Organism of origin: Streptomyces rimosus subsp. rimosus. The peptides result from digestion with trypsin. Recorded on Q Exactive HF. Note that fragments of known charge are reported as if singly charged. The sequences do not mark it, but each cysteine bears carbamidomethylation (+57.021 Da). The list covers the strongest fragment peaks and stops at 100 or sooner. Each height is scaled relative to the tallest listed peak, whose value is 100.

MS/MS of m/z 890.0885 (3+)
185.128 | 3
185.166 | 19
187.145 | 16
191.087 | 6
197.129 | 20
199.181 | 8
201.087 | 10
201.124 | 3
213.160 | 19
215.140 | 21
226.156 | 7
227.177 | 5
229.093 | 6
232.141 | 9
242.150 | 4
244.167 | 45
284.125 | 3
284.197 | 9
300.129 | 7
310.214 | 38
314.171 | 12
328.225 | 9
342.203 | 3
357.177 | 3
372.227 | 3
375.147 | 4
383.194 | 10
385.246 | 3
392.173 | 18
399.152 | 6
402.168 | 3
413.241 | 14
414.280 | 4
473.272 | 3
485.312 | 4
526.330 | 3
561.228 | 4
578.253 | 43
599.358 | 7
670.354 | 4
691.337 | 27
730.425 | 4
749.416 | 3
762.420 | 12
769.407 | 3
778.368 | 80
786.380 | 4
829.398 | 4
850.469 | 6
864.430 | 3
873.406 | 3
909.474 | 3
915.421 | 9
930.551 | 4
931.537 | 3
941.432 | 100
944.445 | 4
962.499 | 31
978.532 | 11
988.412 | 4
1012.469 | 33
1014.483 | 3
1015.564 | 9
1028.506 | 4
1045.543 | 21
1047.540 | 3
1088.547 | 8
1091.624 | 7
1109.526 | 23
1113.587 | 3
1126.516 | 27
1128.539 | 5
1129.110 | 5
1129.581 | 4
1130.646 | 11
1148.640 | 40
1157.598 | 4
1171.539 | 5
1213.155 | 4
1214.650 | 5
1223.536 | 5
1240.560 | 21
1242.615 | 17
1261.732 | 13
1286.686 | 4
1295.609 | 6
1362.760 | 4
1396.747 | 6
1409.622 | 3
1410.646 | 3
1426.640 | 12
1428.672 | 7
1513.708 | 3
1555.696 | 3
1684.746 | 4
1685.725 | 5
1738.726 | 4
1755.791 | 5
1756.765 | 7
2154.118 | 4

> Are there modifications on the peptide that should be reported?
None.

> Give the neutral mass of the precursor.
The m/z less the proton mass (1.00728), all multiplied by 3, is 2667.244 Da.

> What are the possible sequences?
LTLIDNDKAEEWNNAYSLWCGR [high, 99%]

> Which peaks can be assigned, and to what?
a2+	187.15
b2-H2O+	197.13
internal LI-CO	199.18
internal AE	201.09
internal SL	201.12
b2+	215.14
internal LI	227.18
internal NN	229.09
y2+	232.14
b3-H2O+	310.21
b3+	328.23
internal LID	342.20
y3-NH3+	375.15
y3+	392.17
y4-NH3+	561.23
y4+	578.25
y5+	691.34
y6+	778.37
y7+	941.43
y8+	1012.47
b10+	1113.59
y9+	1126.52
y10-NH3+	1223.54
y10+	1240.56
b11+	1242.62
y11-NH3+	1409.62
y11+	1426.64
y12+	1555.70
y14-NH3+	1738.73

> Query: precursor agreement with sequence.
Calculation gives m/z 890.0869, hence an error of +1.8 ppm.